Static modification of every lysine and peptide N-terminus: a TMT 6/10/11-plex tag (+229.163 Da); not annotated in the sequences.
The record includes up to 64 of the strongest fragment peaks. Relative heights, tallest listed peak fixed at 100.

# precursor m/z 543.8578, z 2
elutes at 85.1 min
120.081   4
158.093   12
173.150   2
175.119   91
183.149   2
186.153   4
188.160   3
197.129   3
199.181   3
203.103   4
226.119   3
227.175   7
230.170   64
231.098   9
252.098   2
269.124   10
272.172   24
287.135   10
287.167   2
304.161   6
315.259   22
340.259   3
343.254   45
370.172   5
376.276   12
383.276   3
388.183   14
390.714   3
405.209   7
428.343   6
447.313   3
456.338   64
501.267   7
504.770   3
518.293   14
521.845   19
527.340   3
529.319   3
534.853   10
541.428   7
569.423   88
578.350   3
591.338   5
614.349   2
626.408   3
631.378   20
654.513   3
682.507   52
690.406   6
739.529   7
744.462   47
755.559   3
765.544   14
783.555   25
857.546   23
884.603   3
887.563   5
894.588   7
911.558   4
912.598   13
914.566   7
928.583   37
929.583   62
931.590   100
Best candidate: IIIITER
Reliability: about even
Close rivals: IILLTER, about even
The sequence fits with Ile and with Leu.
Neutral mass: 1085.701 Da
Assignments, taking the likeliest candidate: 175.119 (y1); 304.161 (y2); 405.209 (y3); 518.293 (y4); 631.378 (y5); 744.462 (y6); 343.254 (b1); 456.338 (b2); 569.423 (b3); 682.507 (b4); 783.555 (b5); 912.598 (b6); 158.093 (y1-NH3); 287.135 (y2-NH3); 388.183 (y3-NH3); 501.267 (y4-NH3); 614.349 (y5-NH3); 765.544 (b5-H2O); 894.588 (b6-H2O); 315.259 (a1); 428.343 (a2); 541.428 (a3); 654.513 (a4); 755.559 (a5); 884.603 (a6); 534.853 (precursor-H2O 2+); 199.181 (int(II-CO)); 203.103 (int(TE-CO)); 227.175 (int(II)); 231.098 (int(TE)); 340.259 (int(III)); 230.170 (intact tag)

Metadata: The sample under study is from Drosophila melanogaster. Conditions of this sample: run type: fraction series; strain: w1118; material: thorax (skeletal muscle), male; mixed conditions: age 1 week and 8 weeks; fraction: 14. The peptides result from digestion with trypsin. Instrument and fragmentation method: Orbitrap Fusion, HCD.